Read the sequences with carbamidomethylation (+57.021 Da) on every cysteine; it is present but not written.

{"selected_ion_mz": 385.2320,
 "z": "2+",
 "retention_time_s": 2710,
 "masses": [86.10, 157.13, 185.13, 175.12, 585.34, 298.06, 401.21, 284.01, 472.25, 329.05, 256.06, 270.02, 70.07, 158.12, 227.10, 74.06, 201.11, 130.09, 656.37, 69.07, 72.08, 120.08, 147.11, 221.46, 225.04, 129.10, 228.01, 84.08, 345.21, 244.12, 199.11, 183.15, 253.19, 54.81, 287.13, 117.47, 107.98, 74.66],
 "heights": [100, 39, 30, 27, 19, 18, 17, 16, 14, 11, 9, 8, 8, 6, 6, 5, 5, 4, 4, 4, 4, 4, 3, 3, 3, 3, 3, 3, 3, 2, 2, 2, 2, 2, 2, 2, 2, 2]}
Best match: IALAPER (prob. 50%) or IAIAPER (prob. 50%)
I/L variants: identical fragment masses.
Neutral mass: 768.449 Da
Marked peaks under the best match:
immonium L/I	86.10
a2	157.13
b2	185.13
y1	175.12
y5	585.34
y3	401.21
y4	472.25
immonium P	70.07
int(PE)	227.10
y6	656.37
int(PE-CO)	199.11
y2-NH3	287.13

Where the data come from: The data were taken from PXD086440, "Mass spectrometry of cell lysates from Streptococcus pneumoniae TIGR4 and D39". Species listed for the study: Streptococcus pneumoniae TIGR4 and Streptococcus pneumoniae D39. Digestion: trypsin. For these measurements the instrument was Q Exactive HF.